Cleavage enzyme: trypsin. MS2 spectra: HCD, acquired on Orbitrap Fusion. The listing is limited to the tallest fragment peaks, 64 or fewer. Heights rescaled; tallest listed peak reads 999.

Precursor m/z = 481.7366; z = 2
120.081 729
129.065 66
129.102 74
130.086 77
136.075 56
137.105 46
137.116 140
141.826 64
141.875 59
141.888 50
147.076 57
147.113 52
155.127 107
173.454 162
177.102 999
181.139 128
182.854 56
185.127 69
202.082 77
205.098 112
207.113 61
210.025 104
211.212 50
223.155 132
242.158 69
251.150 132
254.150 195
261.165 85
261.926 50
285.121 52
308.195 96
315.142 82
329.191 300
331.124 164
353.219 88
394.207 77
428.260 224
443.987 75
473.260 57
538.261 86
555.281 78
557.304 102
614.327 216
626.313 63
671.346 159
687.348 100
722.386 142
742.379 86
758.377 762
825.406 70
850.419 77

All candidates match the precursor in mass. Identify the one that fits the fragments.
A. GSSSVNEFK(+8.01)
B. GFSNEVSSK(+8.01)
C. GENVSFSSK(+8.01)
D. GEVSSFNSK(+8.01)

Candidate B, GFSNEVSSK(+8.01). b and y ions matched in the spectrum: 1 for A, 8 for B, 3 for C and 2 for D.

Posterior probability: 0.99
Assigned peaks: 120.081: F immonium, 137.116: y1-H2O+, 155.127: y1+, 177.102: a2+, 202.082: int(SN), 205.098: b2+, 242.158: y2+, 329.191: y3+, 331.124: int(SNE), 428.260: y4+, 557.304: y5+, 671.346: y6+, 758.377: y7+